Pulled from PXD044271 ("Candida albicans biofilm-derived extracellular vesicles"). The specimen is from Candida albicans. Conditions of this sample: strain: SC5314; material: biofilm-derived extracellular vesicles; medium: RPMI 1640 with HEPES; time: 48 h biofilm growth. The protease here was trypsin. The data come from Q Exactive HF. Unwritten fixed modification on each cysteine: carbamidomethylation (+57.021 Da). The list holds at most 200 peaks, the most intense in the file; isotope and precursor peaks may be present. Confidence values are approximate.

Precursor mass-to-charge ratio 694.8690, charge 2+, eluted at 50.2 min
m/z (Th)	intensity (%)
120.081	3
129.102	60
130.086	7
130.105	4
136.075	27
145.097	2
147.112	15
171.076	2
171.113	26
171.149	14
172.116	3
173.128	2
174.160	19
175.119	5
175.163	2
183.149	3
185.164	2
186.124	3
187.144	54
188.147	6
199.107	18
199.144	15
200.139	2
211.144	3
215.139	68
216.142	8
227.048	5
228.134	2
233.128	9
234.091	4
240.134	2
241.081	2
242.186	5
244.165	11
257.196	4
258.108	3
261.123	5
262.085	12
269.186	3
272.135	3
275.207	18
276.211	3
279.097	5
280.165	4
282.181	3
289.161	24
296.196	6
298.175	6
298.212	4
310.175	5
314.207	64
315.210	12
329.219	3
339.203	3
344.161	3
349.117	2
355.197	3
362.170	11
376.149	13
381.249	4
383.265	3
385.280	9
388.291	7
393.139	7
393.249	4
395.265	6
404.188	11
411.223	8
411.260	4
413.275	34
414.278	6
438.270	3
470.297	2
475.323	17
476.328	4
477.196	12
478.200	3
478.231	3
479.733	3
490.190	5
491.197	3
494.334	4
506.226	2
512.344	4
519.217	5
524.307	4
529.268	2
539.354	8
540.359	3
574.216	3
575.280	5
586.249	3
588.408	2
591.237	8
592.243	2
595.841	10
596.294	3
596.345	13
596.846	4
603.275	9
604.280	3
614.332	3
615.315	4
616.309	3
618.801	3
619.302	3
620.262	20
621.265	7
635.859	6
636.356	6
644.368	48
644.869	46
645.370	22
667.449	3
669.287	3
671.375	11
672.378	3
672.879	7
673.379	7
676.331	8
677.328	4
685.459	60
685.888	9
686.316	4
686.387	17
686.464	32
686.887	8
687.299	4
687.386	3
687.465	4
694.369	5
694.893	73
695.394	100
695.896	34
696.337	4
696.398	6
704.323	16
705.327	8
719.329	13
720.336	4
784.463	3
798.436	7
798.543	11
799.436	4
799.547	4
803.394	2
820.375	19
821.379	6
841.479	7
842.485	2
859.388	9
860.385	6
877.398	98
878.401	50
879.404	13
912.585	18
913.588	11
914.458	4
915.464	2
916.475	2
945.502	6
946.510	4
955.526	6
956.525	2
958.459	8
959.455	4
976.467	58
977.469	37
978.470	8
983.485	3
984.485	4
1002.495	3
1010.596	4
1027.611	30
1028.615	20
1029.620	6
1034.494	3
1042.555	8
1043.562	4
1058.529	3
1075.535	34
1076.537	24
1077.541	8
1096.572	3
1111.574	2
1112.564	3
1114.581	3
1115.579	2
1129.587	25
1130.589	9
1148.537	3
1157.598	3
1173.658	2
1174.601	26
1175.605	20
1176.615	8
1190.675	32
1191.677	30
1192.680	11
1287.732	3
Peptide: TIVVVGTVTDDNR
Chance of being right: 0.90
Other contenders: none close
PTMs: none
Elemental formula: C58H101N17O22
Calculated mass: 1387.7307 Da
Precursor error: -5.2 ppm
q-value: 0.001
Protein's organism: Candida albicans
Order not fixed by the main ion series: T1-I2
Peaks accounted for: y8 (877.398), b2 (215.139), b3 (314.207), y9 (976.467), a2 (187.144), y8 isotope (878.401), y9 isotope (977.469), y10 (1075.535), b4 (413.275), y11 (1174.601), y10 isotope (1076.537), y2 (289.161), y5 (620.262), y11 isotope (1175.605), y7 (820.375), int(VV) (199.144), int(VV-CO) (171.149), y6 (719.329), y8 2nd isotope (879.404), b3 isotope (315.210), y3 (404.188), a4 (385.280), y8-H2O (859.388), y10 2nd isotope (1077.541), b2 isotope (216.142), y9-H2O (958.459), y11 2nd isotope (1176.615), y9 2nd isotope (978.470), y5 isotope (621.265), y7 isotope (821.379), b4-H2O (395.265), b4 isotope (414.278), a2 isotope (188.147), b3-H2O (296.196), y8-H2O isotope (860.385), y1 (175.119), y4 (519.217), y9-H2O isotope (959.455), b5 (512.344), b5-H2O (494.334), int(VVV) (298.212), y6 isotope (720.336), y9-H2O++ (479.733), y2-NH3 (272.135), y10-H2O++ (529.268)
Probably mixed in: TPYDNLPISLKK [z=2] - y1 (147.112), b2 (199.107), y2 (275.207), b3 (362.170), y3 (388.291), y4 (475.323), b4 (477.196), y5 (588.408), b5 (591.237), y6 (685.459), b6 (704.323), y7 (798.543), y8 (912.585), b8 (914.458), y9 (1027.611), b10 (1114.581), y10 (1190.675), y11 (1287.732)